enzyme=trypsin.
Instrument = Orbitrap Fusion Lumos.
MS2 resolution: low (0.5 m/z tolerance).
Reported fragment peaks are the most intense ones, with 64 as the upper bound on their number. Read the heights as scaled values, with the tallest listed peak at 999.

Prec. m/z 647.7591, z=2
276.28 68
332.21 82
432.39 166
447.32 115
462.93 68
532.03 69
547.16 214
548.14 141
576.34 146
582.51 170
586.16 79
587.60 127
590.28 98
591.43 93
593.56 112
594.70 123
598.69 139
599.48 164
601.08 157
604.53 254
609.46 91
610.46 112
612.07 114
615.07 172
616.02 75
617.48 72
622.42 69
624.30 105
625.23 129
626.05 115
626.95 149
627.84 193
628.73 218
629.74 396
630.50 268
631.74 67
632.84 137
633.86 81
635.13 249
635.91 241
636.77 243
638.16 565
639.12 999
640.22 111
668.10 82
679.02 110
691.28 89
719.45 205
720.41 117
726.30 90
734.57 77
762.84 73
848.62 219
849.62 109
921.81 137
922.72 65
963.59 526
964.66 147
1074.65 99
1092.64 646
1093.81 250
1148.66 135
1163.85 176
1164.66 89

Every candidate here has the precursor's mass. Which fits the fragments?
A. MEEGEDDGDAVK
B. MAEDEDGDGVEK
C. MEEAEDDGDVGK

B, i.e. MAEDEDGDGVEK.

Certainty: 99%
Fragment assignments:
276.28: y2+
332.21: b3+
432.39: y4+
447.32: b4+
576.34: b5+
582.51: y11++
604.53: y6+
639.12: p-H2O++
691.28: b6+
719.45: y7+
720.41: y7+ M+1
848.62: y8+
849.62: y8+ M+1
963.59: y9+
964.66: y9+ M+1
1074.65: y10-H2O+
1092.64: y10+
1093.81: y10+ M+1
1148.66: b11+